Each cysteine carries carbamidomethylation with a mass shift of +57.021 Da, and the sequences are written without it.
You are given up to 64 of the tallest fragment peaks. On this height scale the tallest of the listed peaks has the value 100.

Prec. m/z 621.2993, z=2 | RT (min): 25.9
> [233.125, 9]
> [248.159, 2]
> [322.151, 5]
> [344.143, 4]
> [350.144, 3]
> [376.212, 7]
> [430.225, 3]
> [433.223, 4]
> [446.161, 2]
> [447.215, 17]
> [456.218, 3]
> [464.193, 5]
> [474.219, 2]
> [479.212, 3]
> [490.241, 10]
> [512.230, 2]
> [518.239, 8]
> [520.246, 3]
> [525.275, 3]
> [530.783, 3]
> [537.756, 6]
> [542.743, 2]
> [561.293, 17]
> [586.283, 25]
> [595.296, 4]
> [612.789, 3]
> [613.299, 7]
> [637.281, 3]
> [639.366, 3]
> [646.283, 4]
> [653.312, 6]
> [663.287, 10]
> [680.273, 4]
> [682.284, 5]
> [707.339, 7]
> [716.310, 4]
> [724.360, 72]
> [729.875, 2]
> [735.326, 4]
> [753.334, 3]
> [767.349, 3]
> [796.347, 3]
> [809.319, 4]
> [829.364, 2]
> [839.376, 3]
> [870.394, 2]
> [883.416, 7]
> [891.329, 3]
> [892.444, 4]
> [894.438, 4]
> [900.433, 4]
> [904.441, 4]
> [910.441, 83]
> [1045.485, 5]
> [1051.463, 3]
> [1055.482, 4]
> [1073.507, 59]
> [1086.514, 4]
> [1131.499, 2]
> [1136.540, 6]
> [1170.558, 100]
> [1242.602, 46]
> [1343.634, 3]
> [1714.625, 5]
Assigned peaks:
| m/z | ion |
|---|---|
| 248.16 | y2 |
| 376.21 | y3 |
| 561.29 | y5 |
| 724.36 | y6 |
| 910.44 | y7 |
| 1073.51 | y8 |
| 1170.56 | y9 |
| 518.24 | b4 |
| 430.23 | y4-NH3 |
| 707.34 | y6-NH3 |
| 892.44 | y7-H2O |
| 447.22 | y7-NH3^2 |
| 1055.48 | y8-H2O |
| 663.29 | b5-H2O |
| 490.24 | a4 |
| 612.79 | precursor-NH3^2 |
| 464.19 | int(WYN) |
Ranked matches: {"APYWYNAQTK": "99%"}
Error: -2.9 ppm
Cleavages seen: 7 of 9
Residues whose order the peaks leave open: N6-A7, T9-K10

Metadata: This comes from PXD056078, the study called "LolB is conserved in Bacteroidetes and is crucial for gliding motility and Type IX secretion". Sampled organism(s): Flavobacterium johnsoniae. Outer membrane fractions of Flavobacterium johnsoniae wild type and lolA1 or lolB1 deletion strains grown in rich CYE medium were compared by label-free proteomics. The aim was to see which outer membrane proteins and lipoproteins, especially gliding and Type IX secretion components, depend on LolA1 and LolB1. The protein sample was treated with trypsin for digestion. MS instrument: timsTOF Pro.